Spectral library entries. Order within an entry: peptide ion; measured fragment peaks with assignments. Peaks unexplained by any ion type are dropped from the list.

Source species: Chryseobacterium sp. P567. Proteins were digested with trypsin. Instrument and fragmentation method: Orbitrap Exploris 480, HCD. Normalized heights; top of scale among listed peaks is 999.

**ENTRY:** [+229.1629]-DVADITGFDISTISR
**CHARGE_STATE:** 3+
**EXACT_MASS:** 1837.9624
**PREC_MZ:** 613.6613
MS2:
{120.081, 500} = immonium F
{158.092, 20} = y1-17
{159.076, 32} = int TG
{175.119, 96} = y1
{177.102, 87} = int GF-28
{197.128, 21} = int IT-18
{201.123, 72} = int IS
{205.097, 41} = int GF
{215.139, 25} = int IT
{230.170, 56} = whole tag
{245.124, 48} = y2-17
{262.151, 49} = y2
{263.102, 43} = int FD
{320.124, 62} = int GFD
{345.196, 51} = b1
{358.208, 21} = y3-17
{375.235, 39} = y3
{416.270, 28} = a2
{421.171, 43} = int TGFD
{444.265, 82} = b2
{476.282, 89} = y4
{515.302, 113} = b3
{545.304, 21} = y5-18
{563.314, 353} = y5
{630.329, 999} = b4
{658.387, 18} = y6-18
{676.398, 253} = y6
{715.416, 23} = a5
{743.412, 228} = b5
{773.414, 19} = y7-18
{791.424, 271} = y7
{826.450, 23} = b6-18
{844.459, 73} = b6
{883.469, 35} = b7-18
{901.481, 132} = b7
{938.492, 84} = y8
{995.514, 191} = y9
{1096.562, 68} = y10
{1163.576, 78} = b9
END
Match confidence: confident